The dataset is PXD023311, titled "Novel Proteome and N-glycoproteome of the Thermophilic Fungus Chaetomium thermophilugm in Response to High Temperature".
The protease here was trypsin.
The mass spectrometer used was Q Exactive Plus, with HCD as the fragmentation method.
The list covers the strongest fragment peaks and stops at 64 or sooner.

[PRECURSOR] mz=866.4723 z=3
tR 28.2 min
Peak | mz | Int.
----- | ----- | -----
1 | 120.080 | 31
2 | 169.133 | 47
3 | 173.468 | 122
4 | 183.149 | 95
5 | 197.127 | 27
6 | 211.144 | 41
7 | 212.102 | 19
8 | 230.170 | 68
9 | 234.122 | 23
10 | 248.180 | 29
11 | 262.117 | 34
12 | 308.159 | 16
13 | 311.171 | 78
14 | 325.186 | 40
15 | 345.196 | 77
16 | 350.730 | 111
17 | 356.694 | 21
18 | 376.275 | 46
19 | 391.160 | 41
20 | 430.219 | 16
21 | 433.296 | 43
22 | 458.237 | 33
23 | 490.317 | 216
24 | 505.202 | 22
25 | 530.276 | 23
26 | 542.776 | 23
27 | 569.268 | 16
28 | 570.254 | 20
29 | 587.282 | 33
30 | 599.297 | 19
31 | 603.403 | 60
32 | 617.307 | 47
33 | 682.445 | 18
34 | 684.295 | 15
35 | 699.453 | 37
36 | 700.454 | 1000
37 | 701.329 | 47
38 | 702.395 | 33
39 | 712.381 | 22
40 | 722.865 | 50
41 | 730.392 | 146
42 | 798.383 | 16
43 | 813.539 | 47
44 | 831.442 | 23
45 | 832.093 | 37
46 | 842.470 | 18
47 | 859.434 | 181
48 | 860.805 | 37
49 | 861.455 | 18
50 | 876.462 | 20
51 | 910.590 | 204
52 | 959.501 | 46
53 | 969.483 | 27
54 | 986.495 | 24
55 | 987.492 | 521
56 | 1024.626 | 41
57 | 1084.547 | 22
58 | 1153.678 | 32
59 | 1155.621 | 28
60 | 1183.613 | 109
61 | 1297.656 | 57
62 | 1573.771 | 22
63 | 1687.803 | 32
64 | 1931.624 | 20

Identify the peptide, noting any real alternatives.
[TMT6plex]-N[Deamidated]GQSIEQPVNFENPIPLGGK[TMT6plex] (high, 99%)

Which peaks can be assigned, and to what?
- 700.454: y5+
- 987.492: b7+
- 490.317: y3+
- 910.590: y7+
- 859.434: b6+
- 730.392: b5+
- 350.730: y5++
- 1183.613: b9+
- 183.149: int PI-CO
- 311.171: int PVN
- 345.196: b1+
- 230.170: cleaved tag
- 603.403: y4+
- 1297.656: b10+
- 617.307: b4+
- 169.133: int PV-CO
- 813.539: y6+
- 376.275: y1+
- 959.501: a7+
- 433.296: y2+
- 211.144: int PI
- 1024.626: y8+
- 391.160: int NFE
- 325.186: int QPV
- 262.117: int NF
- 458.237: int PVNF
- 587.282: int PVNFE
- 702.395: a5+
- 1687.803: b13+
- 1153.678: y9+
- 120.080: F immonium
- 1155.621: a9+
- 969.483: b7-H2O+
- 197.127: int PV
- 530.276: b3+
- 831.442: a6+
- 234.122: int NF-CO
- 505.202: int NFEN
- 1573.771: b12+
- 712.381: b5-H2O+
- 1084.547: b8+
- 599.297: b4-H2O+
- 212.102: int NP

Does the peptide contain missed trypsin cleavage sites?
Missed cleavages: none.

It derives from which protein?
Fatty acid synthase subunit beta (CTHT_0037750, G0S867, Chaetomium thermophilum), residues 1550 to 1569.